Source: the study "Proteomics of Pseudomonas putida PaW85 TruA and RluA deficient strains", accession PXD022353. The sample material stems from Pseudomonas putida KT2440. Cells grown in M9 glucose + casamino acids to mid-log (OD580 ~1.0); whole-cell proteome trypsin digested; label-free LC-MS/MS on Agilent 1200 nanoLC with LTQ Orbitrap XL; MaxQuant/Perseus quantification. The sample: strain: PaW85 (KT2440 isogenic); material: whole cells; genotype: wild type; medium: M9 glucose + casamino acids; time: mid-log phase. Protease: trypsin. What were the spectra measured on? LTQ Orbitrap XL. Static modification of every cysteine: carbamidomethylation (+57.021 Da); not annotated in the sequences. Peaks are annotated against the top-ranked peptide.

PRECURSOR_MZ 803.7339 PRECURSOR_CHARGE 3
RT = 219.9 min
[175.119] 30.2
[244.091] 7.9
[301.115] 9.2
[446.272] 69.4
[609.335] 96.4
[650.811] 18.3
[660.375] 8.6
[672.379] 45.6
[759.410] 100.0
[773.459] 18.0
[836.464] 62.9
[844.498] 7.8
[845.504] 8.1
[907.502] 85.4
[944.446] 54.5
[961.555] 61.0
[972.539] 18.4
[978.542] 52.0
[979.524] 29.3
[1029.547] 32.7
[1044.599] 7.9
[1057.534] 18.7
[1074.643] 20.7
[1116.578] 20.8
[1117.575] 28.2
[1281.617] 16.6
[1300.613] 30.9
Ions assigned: 175.119 (y1), 244.091 (internal AGD), 446.272 (y4), 609.335 (y5), 650.811 (b13^2), 836.464 (y7), 907.502 (y8), 944.446 (b9), 978.542 (y9), 1057.534 (b10), 1281.617 (y12), 1300.613 (b13)
Top candidate: VKGEWN[Deamidated]SAAIAGDMAANLYGLTR, more likely than not